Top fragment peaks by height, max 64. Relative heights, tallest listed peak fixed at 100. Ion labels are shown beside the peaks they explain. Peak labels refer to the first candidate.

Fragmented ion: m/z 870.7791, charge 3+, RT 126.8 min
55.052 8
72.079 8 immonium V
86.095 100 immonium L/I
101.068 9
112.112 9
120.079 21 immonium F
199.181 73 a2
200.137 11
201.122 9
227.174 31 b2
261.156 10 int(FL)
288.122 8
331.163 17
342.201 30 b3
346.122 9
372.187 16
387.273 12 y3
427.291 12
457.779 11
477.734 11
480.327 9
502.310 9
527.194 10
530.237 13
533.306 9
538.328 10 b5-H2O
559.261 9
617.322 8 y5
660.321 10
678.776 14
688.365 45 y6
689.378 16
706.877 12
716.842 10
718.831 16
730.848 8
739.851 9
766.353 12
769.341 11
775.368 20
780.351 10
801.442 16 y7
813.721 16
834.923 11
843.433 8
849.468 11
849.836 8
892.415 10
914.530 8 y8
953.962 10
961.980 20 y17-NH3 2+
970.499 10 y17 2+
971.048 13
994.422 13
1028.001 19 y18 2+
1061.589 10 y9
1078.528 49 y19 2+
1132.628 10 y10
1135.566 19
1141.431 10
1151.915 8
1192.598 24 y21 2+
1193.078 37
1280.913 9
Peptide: LLDITDEQTALQDAFLLADDVLR and a sodium ion in place of a proton (+21.982 Da), position not fixed by the fragments
Match probability: 0.90
Source protein: Cell division protein FtsZ-1-like protein (L484_014029, W9RBJ2); Neutral mass: 2609.315 Da

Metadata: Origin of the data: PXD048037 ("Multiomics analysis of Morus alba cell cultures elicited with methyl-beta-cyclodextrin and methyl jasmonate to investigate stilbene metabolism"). organism=Morus alba. Conditions of this sample: material: suspension culture cells; extract: total protein, phenol extraction, tryptic digest. The protease used was trypsin. Precursors were fragmented using CID; instrument: 6550 iFunnel Q-TOF LC/MS.